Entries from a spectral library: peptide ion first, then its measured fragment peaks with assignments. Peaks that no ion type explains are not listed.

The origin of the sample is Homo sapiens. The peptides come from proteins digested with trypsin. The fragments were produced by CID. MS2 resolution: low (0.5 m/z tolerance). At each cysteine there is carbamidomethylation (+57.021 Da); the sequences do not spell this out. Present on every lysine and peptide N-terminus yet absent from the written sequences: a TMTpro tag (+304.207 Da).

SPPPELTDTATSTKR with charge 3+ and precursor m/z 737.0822
364.4: 24 = a1
392.4: 178 = b1
535.0: 211 = y7(2+)
812.7: 123 = b5 or y12(2+)
861.2: 157 = y13(2+)
896.7: 23 = y5
900.8: 52 = y14-18(2+)
909.8: 1000 = y14(2+)
1027.1: 355 = b7
1068.9: 48 = y7
1069.8: 27 = y7 M+1
1141.8: 63 = b8
1142.9: 14 = b8 M+1
Reliability: very strong

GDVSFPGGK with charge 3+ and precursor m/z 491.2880
331.8: 1000 = y4(2+)
405.4: 77 = y5(2+)
451.4: 66 = y1
452.4: 14 = y1 M+1
454.4: 36 = b6(2+)
508.4: 45 = y2
565.4: 43 = y3
566.4: 12 = y3 M+1
662.6: 74 = y4
810.5: 315 = b5
811.5: 91 = b5 M+1
Reliability: very strong

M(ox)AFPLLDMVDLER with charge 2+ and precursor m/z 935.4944
417.4: 357 = y3
670.5: 498 = b3
762.6: 931 = y6
1108.9: 514 = b7
1200.9: 1000 = y10
1202.0: 206 = y10 M+1
1419.0: 287 = y12
1454.1: 349 = b10
1696.2: 138 = b12
Reliability: very strong

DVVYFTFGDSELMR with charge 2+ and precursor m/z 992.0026
419.3: 148 = y3
420.3: 519 = b1
519.4: 302 = b2
618.4: 536 = b3
635.4: 1000 = y5
636.4: 268 = y5 M+1
781.6: 465 = b4
807.5: 270 = y7
928.6: 335 = b5
954.6: 333 = y8
983.2: 189 = parent-18(2+)
1029.7: 247 = b6
1055.6: 343 = y9
1158.8: 132 = b7-18
1176.9: 153 = b7
1202.8: 373 = y10
1203.6: 154 = y10 M+1
1348.8: 828 = b9
1349.8: 141 = b9 M+1
1365.7: 650 = y11
1366.8: 232 = y11 M+1
1464.8: 418 = y12
1563.9: 419 = y13
Reliability: very strong

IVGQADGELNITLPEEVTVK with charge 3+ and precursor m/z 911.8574
451.5: 953 = y1
452.4: 297 = y1 M+1
550.5: 204 = y2
551.5: 72 = y2 M+1
553.7: 196 = y7(2+)
651.6: 264 = y3
652.6: 108 = y3 M+1
749.9: 537 = b12-18(2+)
750.7: 299 = y4
751.7: 69 = y4 M+1
806.4: 1000 = b13-18(2+)
1105.9: 819 = y7
1416.1: 85 = y10-17
1417.0: 39 = y10-17 M+1
Reliability: very strong